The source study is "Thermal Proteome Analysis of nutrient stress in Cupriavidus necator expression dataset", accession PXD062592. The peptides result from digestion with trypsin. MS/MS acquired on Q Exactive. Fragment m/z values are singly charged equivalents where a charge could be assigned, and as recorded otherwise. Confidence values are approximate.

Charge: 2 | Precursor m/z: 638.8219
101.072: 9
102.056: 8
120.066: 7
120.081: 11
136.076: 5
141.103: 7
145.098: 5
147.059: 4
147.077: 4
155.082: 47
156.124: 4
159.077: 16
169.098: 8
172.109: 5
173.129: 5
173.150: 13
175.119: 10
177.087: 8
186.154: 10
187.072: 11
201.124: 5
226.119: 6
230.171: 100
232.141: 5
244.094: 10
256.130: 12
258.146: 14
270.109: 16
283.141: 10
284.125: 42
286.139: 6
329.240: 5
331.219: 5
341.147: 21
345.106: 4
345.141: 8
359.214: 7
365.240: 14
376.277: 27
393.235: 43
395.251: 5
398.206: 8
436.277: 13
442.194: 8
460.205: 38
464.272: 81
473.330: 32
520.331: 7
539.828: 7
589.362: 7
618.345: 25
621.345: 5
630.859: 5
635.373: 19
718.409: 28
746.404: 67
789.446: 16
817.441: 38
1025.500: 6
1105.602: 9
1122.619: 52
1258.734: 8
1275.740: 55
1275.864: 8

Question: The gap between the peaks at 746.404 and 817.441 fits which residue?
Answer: The gap comes to 71.037. The residue that fits is alanine (A), residue mass 71.037.

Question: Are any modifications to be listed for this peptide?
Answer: Affirmative: a TMT 6/10/11-plex tag on the N-terminus.

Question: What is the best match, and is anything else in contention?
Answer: (tmt)-YAPGQAPGEGT 0.99

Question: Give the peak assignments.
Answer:
230.171	tag ion
464.272	b2+
746.404	b5+
393.235	b1+
284.125	int PGE
817.441	b6+
460.205	y5+
718.409	a5+
618.345	b4+
341.147	int PGEG
159.077	y2-H2O+
789.446	a6+
365.240	a1+
436.277	a2+
283.141	int PGQ
244.094	int GEG
101.072	immonium Q
442.194	y5-H2O+
177.087	y2+
102.056	y1-H2O+
345.141	y4-H2O+
120.066	y1+
226.119	int APG
136.076	immonium Y